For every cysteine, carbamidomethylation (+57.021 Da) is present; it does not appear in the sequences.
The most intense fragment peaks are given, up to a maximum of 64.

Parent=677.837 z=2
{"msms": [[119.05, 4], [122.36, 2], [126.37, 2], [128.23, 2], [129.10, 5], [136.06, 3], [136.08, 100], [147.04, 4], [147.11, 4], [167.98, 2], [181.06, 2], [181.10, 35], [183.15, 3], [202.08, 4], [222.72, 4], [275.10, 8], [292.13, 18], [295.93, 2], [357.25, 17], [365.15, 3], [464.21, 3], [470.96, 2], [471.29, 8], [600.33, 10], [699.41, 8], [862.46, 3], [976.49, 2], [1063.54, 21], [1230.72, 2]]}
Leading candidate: YQSNYVENPIK
ID confidence: 0.99
Other candidates: nothing close
Calculated monoisotopic mass: 1353.6565 Da
Order not shown by the fragments: Y1-Q2, S3-N4, P9-I10
Peak identities: 129.10 [y1-H2O], 136.08 [Y immonium], 147.11 [y1], 202.08 [int SN], 275.10 [b2-NH3], 292.13 [b2], 357.25 [y3], 365.15 [int SNY], 471.29 [y4], 600.33 [y5], 699.41 [y6], 862.46 [y7], 1063.54 [y9]

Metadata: The biological material was derived from Sordaria macrospora. Mycelium (liquid SWG, 4 days) or ascospores (solid SWG, 9-12 days) ground in liquid nitrogen, lysed; 12% SDS-PAGE lanes cut into 6 slices, in-gel digestion, C18 STAGE tips; nanoLC C18 on Q Exactive HF, data-dependent top-10 HCD. Conditions of this sample: genotype: wild type; medium: SWG medium. Digestion: trypsin. The mass spectrometer used was Q Exactive HF, with HCD as the fragmentation method.